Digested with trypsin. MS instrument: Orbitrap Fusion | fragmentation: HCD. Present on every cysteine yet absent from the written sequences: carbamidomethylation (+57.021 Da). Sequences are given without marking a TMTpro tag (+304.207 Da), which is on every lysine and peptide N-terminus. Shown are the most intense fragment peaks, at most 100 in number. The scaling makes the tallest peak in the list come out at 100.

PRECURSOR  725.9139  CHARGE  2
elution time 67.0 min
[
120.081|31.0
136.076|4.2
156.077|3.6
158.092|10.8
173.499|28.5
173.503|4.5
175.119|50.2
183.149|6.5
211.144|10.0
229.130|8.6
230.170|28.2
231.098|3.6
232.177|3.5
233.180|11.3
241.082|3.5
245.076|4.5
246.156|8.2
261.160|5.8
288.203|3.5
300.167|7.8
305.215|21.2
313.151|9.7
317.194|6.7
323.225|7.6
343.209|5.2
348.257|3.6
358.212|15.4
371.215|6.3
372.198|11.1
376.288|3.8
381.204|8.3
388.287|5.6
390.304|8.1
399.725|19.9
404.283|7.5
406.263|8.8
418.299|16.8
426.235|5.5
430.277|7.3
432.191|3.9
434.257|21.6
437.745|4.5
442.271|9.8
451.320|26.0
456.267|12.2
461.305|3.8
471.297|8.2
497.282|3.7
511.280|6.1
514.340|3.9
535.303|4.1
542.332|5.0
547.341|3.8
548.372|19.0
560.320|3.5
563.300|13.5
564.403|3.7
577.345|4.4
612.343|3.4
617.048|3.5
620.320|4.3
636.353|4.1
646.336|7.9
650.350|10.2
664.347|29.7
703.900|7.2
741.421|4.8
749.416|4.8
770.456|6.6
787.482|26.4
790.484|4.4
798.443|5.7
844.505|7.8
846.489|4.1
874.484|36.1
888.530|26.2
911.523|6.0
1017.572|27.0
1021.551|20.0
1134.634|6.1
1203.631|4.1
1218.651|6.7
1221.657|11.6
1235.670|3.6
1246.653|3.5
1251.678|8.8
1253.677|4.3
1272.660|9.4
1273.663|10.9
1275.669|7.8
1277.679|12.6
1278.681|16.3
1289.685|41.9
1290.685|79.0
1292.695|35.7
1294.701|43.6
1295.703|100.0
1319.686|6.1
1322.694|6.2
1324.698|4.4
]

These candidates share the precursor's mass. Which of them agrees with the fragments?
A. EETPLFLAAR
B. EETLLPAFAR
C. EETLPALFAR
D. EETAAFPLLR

Which one? A, EETPLFLAAR. b and y ion matches: 14 for A, 8 for B, 10 for C and 8 for D.

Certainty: firm, 99%
Ions assigned:
y1 175.12
y2 246.16
y3 317.19
y4 430.28
y5 577.35
y7 787.48
y8 888.53
y9 1017.57
b1 434.26
b2 563.30
b3 664.35
b5 874.48
b6 1021.55
b7 1134.63
y1-17 158.09
y2-17 229.13
y3-17 300.17
y5-17 560.32
y7-17 770.46
b3-18 646.34
a1 406.26
a2 535.30
a3 636.35
a5 846.49
PLF internal 358.21
PLFL internal 471.30
PLFLA internal 542.33
imm F 120.08
tag ion 305.22